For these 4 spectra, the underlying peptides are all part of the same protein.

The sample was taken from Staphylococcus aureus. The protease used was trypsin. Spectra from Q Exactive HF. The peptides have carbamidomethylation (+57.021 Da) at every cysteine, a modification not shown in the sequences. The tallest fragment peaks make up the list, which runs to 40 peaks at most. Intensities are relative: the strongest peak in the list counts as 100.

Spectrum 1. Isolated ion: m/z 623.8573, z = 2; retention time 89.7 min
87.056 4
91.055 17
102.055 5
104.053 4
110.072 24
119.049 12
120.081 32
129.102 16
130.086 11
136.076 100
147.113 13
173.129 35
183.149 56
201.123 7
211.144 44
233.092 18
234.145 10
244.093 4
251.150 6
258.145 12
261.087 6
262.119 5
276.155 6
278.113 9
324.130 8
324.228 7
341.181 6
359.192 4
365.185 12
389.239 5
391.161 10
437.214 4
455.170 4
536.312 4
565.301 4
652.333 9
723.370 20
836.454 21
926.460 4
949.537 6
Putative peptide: SIPLIASSIMSK, 99%
Peak annotations:
m/z 147.113: y1
m/z 234.145: y2
m/z 365.185: y3
m/z 565.301: y5
m/z 652.333: y6
m/z 723.370: y7
m/z 836.454: y8
m/z 949.537: y9
m/z 201.123: b2
m/z 129.102: y1-H2O
m/z 130.086: y1-NH3
m/z 173.129: a2
m/z 324.228: int(IPL)
m/z 359.192: int(IASS)
m/z 104.053: imm. M

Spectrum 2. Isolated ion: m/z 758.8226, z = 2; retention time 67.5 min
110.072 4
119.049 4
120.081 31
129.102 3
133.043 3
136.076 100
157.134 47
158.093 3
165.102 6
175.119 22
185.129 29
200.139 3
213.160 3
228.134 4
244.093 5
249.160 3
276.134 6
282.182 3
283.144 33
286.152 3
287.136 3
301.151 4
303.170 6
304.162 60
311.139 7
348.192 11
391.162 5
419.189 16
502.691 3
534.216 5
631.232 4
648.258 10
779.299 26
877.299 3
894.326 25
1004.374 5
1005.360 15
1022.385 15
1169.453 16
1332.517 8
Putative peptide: AIYFQDMNDDER, 99%
Peak annotations:
m/z 175.119: y1
m/z 304.162: y2
m/z 419.189: y3
m/z 534.216: y4
m/z 648.258: y5
m/z 779.299: y6
m/z 894.326: y7
m/z 1022.385: y8
m/z 1169.453: y9
m/z 1332.517: y10
m/z 185.129: b2
m/z 348.192: b3
m/z 158.093: y1-NH3
m/z 286.152: y2-H2O
m/z 287.136: y2-NH3
m/z 631.232: y5-NH3
m/z 877.299: y7-NH3
m/z 1004.374: y8-H2O
m/z 1005.360: y8-NH3
m/z 502.691: y8-H2O++
m/z 157.134: a2
m/z 244.093: int(QD)
m/z 276.134: int(FQ)
m/z 283.144: int(YF-CO)
m/z 311.139: int(YF)
m/z 391.162: int(FQD)
m/z 120.081: imm. F
m/z 136.076: imm. Y

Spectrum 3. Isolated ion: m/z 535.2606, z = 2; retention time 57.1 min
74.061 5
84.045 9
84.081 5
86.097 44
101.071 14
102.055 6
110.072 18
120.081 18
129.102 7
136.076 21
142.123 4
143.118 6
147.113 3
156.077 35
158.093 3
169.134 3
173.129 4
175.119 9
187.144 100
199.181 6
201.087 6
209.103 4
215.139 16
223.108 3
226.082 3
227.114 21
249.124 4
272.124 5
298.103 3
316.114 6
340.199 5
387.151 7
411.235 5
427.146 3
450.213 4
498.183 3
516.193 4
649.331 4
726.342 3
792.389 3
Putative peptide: TLEDAEALAH, 99%
Peak annotations:
m/z 156.077: y1
m/z 227.114: y2
m/z 340.199: y3
m/z 411.235: y4
m/z 726.342: y7
m/z 215.139: b2
m/z 209.103: y2-H2O
m/z 74.061: a1
m/z 187.144: a2
m/z 201.087: int(AE)
m/z 272.124: int(AEA)
m/z 298.103: int(EDA-H2O)
m/z 316.114: int(EDA)
m/z 387.151: int(DAEA)
m/z 84.045: imm. E-H2O
m/z 86.097: imm. L/I
m/z 102.055: imm. E
m/z 110.072: imm. H

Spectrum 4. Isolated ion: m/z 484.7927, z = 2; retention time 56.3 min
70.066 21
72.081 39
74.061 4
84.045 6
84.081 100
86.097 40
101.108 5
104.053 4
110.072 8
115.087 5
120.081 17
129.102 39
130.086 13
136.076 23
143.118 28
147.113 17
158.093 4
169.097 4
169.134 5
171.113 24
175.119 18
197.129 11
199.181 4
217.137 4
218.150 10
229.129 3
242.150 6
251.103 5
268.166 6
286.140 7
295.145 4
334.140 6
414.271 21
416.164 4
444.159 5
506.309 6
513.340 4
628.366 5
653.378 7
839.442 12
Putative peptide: VAAVDVPVAK, 99%
Peak annotations:
m/z 147.113: y1
m/z 218.150: y2
m/z 414.271: y4
m/z 513.340: y5
m/z 628.366: y6
m/z 171.113: b2
m/z 242.150: b3
m/z 129.102: y1-H2O
m/z 130.086: y1-NH3
m/z 143.118: a2
m/z 268.166: int(PVA)
m/z 286.140: int(AVD)
m/z 70.066: imm. P
m/z 72.081: imm. V
m/z 84.081: imm. K-NH3
m/z 101.108: imm. K

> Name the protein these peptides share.
Pyrimidine-nucleoside phosphorylase (pdp, Q99SC3).

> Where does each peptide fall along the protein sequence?
AIYFQDMNDDER (44-55), VAAVDVPVAK (99-108), SIPLIASSIMSK (176-187), TLEDAEALAH (210-219).

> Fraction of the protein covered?
Sequence coverage is 10% (44 of 433 residues).